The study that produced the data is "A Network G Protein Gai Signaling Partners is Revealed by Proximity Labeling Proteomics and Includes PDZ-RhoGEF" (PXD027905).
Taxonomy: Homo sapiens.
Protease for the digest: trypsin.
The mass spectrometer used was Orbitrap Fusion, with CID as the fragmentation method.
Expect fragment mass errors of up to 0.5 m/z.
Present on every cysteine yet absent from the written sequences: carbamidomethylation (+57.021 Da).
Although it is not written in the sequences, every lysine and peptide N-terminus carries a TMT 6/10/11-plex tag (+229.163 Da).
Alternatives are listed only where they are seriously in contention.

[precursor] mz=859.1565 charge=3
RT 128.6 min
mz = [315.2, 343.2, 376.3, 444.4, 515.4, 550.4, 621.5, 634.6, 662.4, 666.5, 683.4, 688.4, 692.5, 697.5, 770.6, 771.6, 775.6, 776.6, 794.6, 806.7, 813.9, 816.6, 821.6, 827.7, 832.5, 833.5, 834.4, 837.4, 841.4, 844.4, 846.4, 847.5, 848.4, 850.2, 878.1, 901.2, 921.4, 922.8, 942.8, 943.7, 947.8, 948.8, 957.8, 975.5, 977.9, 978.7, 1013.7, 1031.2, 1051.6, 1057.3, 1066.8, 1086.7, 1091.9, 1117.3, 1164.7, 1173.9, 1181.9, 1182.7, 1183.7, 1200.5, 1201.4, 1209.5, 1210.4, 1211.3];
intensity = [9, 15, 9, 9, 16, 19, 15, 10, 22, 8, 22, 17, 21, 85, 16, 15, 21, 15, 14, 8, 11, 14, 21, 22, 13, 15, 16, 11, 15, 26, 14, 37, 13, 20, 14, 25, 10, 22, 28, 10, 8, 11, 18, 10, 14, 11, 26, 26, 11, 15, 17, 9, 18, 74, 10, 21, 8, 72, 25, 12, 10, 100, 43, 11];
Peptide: ITAFLSSSKPYTEAASSK
Est. probability: 99%
Close rivals: none close
Calculated monoisotopic mass: 2574.4514 Da
Precursor mass error: -1.4 ppm
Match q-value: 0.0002
Source protein: Unhealthy ribosome biogenesis protein 2 homolog (URB2, Q14146)
Organism: Homo sapiens
Observed mass: 2574.448 Da
Matched peaks: y1 376.3, y3 550.4, y4 621.5, y5 692.5, y6 821.6, y9 1182.7, y10++ 770.6, y13++ 901.2, y14++ 957.8, y15++ 1031.2, y16++ 1066.8, y17++ 1117.3, b2 444.4, b3 515.4, b4 662.4, b5 775.6, b9++ 697.5, b11++ 827.7, b12++ 878.1, b13++ 942.8, b15++ 1013.7, b16++ 1057.3, b17-H2O++ 1091.9, y9 isotope 1183.7